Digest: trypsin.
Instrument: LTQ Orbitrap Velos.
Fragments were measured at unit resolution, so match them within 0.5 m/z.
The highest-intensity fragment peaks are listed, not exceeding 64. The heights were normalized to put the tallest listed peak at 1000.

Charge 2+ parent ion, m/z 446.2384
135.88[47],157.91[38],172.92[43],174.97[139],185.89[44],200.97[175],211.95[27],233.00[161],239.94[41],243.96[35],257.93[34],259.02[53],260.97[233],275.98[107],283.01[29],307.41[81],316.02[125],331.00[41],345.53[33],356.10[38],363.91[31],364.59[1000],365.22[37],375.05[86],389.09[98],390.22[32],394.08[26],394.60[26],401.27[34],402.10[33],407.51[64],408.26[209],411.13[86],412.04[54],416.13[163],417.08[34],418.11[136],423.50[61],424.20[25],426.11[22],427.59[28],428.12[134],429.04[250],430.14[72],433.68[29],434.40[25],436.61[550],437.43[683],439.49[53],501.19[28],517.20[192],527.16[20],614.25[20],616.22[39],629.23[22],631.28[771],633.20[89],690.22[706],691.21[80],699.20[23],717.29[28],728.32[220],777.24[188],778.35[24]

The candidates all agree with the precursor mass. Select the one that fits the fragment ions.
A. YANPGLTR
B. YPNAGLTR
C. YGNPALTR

Pick B, YPNAGLTR. Number of matched b and y ions: 7 for A, 13 for B and 7 for C.

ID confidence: confident, 98%
Fragment ions:
y1	174.97
y2	275.98
y3	389.09
y5	517.20
y6	631.28
y6 2+	316.02
y7	728.32
y7 2+	364.59
b2	260.97
b3	375.05
b6	616.22
b7	717.29
y6-NH3	614.25
b4-NH3	429.04
b7-H2O	699.20
a2	233.00
a4	418.11
b4-H2O or y4-H2O	428.12
prec-H2O 2+	437.43
y3 isotope	390.22
b4-NH3 isotope	430.14